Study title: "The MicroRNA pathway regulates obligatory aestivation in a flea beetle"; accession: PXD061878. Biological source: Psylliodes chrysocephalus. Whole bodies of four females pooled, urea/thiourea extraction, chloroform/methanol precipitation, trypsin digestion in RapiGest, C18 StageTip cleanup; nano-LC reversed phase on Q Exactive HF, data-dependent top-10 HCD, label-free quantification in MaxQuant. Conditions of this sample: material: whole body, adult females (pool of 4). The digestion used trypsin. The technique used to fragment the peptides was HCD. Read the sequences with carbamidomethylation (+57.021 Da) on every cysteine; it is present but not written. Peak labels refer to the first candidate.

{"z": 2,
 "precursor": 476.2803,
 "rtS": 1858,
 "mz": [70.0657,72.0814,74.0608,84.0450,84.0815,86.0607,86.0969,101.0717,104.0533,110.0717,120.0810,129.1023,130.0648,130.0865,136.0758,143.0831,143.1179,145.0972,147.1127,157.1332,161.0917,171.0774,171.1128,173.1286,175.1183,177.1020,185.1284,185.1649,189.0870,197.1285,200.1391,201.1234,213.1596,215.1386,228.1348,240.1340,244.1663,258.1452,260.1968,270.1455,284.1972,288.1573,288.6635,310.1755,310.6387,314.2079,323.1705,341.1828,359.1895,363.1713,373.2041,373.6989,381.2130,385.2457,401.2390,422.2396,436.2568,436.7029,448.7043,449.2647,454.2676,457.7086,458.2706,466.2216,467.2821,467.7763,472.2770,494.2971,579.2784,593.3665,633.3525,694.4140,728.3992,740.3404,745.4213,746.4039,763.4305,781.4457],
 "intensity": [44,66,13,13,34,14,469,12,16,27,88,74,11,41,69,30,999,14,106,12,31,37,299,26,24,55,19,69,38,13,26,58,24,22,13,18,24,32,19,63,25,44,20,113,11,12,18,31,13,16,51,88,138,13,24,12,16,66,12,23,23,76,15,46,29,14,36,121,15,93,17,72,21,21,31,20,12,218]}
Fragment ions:
147.1127 → y1 +K
310.1755 → y2 +Y
381.2130 → y3 +A
494.2971 → y4 +I
593.3665 → y5 +V
694.4140 → y6 +T
781.4457 → y7 +S
171.1128 → b2 +GL
258.1452 → b3 +S
359.1895 → b4 +T
129.1023 → y1-H2O
130.0865 → y1-NH3
763.4305 → y7-H2O
240.1340 → b3-H2O
341.1828 → b4-H2O
143.1179 → a2
157.1332 → internal-IA-CO
161.0917 → internal-ST-CO
171.0774 → internal-ST-H2O
173.1286 → internal-LS-CO
185.1284 → internal-IA
185.1649 → internal-VI-CO
189.0870 → internal-ST
201.1234 → internal-LS
213.1596 → internal-VI
270.1455 → internal-STV-H2O
284.1972 → internal-VIA
288.1573 → internal-STV
314.2079 → internal-TVI
385.2457 → internal-TVIA
401.2390 → internal-LSTV
72.0814 → imm. V
74.0608 → imm. T
84.0815 → imm. K-NH3
86.0969 → imm. L/I
136.0758 → imm. Y
Top hit: GLSTVIAYK
Reliability: 99%
Runners-up: none
Elemental formula: C44H74N10O13
Backbone bonds with an ion: 7 of 8
Residues whose order the peaks leave open: G1-L2